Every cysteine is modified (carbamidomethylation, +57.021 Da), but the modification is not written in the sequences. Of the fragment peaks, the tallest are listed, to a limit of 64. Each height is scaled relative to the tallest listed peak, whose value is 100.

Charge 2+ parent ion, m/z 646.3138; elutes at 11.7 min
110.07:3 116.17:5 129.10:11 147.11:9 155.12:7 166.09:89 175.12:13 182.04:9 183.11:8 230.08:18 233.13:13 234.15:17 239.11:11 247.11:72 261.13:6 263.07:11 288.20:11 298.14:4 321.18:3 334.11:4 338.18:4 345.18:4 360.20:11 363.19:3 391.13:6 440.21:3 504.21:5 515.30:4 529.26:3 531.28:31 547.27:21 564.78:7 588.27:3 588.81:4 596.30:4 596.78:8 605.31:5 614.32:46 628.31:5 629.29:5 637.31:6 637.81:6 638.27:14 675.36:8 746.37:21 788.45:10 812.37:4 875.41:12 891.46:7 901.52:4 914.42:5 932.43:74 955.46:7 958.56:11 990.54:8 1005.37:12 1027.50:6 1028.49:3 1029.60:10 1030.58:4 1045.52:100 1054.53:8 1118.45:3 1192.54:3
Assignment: VM[+15.9949]LGETNPAESK - 99%
Elemental formula: C53H90N14O21S
Theoretical neutral mass: 1290.6126 Da
Bond coverage: 9 of 11
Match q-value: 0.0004
Measured neutral mass: 1290.613 Da
Order not fixed by the main ion series: T6-N7, P8-A9
Assigned peaks:
1045.52,y10
932.43,y9
247.11,b2
531.28,y5
746.37,y7
234.15,y2
233.13,int. M[+15.9949]L-CO
875.41,y8
129.10,y1-H2O
360.20,b3
147.11,y1
596.78,y11++
183.11,b2-CH4SO
564.78,y11-CH4SO++
637.31,parent-H2O++
637.81,parent-NH3++
261.13,int. M[+15.9949]L
1027.50,y10-H2O
629.29,b6-H2O
914.42,y9-H2O
298.14,int. PAE
345.18,y3-H2O
363.19,y3
1028.49,y10-NH3

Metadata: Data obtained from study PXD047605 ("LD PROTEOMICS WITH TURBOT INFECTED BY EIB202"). Sample: Scophthalmus maximus. The protein sample was treated with trypsin for digestion. Instrument: Q Exactive HF; fragmentation: HCD.